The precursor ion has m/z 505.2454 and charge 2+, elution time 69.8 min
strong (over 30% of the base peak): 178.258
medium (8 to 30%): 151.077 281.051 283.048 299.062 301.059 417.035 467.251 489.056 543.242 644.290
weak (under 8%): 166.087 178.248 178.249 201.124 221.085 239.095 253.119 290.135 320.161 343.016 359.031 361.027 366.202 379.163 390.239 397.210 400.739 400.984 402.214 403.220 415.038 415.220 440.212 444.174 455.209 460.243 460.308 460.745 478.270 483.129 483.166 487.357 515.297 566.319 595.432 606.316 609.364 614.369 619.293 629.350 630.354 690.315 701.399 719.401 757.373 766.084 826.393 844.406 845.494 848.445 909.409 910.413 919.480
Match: DEAQVTLSF
Chance of being right: 99%
Alternative assignments: none
Modifications: none; Calculated monoisotopic mass: 1008.4764 Da; Matched intensity: 19%; Backbone bonds with an ion: 5 of 8; Protein match: Uncharacterized protein C2orf42 (C2orf42, Q9NWW7); Order not fixed by the main ion series: D1-Q4
Peaks accounted for: y1 = 166.09, y2 = 253.12, y3 = 366.20, b4 = 444.17, y4 = 467.25, b5 = 543.24, y5 = 566.32, b6 = 644.29, b7 = 757.37, b8-H2O = 826.39, b8 = 844.41

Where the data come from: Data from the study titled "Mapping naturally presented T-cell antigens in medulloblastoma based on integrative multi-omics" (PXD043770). In terms of species, the sample is from Homo sapiens. Conditions of this sample: material: brain tumor tissue; clinical group: medulloblastoma; extract: HLA class I immunoprecipitation (W6/32). Sample preparation did not include digestion with a protease. Setup: Orbitrap Fusion Lumos, CID.